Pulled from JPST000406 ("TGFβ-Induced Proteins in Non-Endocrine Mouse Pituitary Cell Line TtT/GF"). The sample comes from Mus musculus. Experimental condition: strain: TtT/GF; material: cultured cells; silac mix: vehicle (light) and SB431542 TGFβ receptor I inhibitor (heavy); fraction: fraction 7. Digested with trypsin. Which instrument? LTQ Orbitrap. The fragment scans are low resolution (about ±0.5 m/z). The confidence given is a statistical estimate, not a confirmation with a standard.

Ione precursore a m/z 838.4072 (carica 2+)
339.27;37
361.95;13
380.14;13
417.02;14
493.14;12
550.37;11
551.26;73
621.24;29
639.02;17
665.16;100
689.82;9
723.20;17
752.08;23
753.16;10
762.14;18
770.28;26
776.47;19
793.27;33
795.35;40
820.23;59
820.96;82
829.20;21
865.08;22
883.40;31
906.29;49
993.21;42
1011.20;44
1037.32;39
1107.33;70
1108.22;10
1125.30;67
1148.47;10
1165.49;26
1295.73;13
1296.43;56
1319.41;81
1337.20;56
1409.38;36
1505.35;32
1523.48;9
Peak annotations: y2 (339.27) | y4 (551.26) | y5 (665.16) | y6 (793.27) | y7 (906.29) | y8 (1037.32) | y9 (1165.49) | y10 (1296.43) | y11 (1409.38) | b3 (380.14) | b5 (639.02) | b6 (770.28) | b7 (883.40) | b8 (1011.20) | b9 (1125.30) | b11 (1337.20) | b12 (1523.48) | b12^2 (762.14) | y9-NH3 (1148.47) | b3-H2O (361.95) | b4-H2O (493.14) | b5-H2O (621.24) | b6-H2O (752.08) | b7-H2O (865.08) | b8-H2O (993.21) | b9-H2O (1107.33) | b11-H2O (1319.41) | prec-H2O^2 (829.20) | b9-H2O M+1 (1108.22)
Top candidate: EHIMQMLQNPDWK(+6) 0.99
Mass error: +2.7 ppm
Share of listed intensity explained: 78%
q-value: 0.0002
Protein: Importin-5 (Ipo5, Q8BKC5)
Precursor neutral mass: 1674.800 Da
Residues the ladder does not order: E1-H2, P10-D11